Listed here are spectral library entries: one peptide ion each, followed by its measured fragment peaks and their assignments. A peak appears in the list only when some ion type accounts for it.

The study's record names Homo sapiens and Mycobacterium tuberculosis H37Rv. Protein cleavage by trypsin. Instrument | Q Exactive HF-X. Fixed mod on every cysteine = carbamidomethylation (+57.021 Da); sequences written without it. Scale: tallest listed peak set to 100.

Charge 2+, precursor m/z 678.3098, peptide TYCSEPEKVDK
102.056 3 Imm-E
129.103 33 y1-H2O
130.087 13 y1-NH3
133.043 32 Imm-C(cam)
136.076 11 Imm-Y
147.113 19 y1
220.075 4 int(CS-CO)
227.103 5 int(EP)
237.124 100 a2
244.129 4 y2-H2O
248.071 5 int(CS)
262.140 9 y2
265.119 17 b2
314.137 2 int(SEP)
324.102 5 int(YC)
355.198 18 int(PEK)
359.102 7 int(CSE-H2O)
361.208 8 y3
377.112 6 int(CSE)
425.150 6 b3
454.267 6 int(PEKV)
484.243 2 int(EPEK)
489.305 10 y4
537.744 4 y9-NH3^2
546.256 22 y9^2
569.294 6 int(PEKVD)
627.788 6 y10^2
641.227 3 b5
697.392 3 y6-H2O
715.400 47 y6
826.432 4 y7-H2O
844.445 6 y7
931.476 27 y8
1091.508 46 y9
Match confidence: secure